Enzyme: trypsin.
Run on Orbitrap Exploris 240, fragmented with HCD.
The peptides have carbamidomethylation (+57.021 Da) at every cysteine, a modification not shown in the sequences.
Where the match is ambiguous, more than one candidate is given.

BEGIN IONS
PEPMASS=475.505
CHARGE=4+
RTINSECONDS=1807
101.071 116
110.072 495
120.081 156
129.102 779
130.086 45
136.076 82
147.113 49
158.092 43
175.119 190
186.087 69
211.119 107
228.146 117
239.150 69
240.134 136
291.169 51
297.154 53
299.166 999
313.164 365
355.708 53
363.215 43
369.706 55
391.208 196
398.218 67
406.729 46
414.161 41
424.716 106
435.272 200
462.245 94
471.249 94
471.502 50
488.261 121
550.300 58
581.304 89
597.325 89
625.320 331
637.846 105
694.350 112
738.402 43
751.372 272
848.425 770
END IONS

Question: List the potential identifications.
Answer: {"ARYPHLGQKPGGSDFLR": 0.99}

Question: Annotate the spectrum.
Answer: y1 at 175.119, y3 at 435.272, y4 at 550.300, y6 at 694.350, y7 at 751.372, y8 at 848.425, y8 2+ at 424.716, y11 2+ at 581.304, y12 2+ at 637.846, y13 3+ at 471.249, b2 at 228.146, b3 at 391.208, b4 at 488.261, b5 at 625.320, b5 2+ at 313.164, b6 at 738.402, b6 2+ at 369.706, b7 2+ at 398.218, b8 2+ at 462.245, y1-NH3 at 158.092, b2-NH3 at 211.119, a3 at 363.215, a5 at 597.325, int GQ at 186.087, int PGGSD at 414.161, immonium Q at 101.071, immonium H at 110.072, immonium F at 120.081, immonium Y at 136.076

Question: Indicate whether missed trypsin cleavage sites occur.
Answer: 1 missed: after R2.

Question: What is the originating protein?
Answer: cAMP-regulated phosphoprotein 19 (ARPP19, P56211), residues 34 to 50.

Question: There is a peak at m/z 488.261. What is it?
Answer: The peak at m/z 488.261 comes from b4, that is, the first 4 residues (ARYP), charge 1+.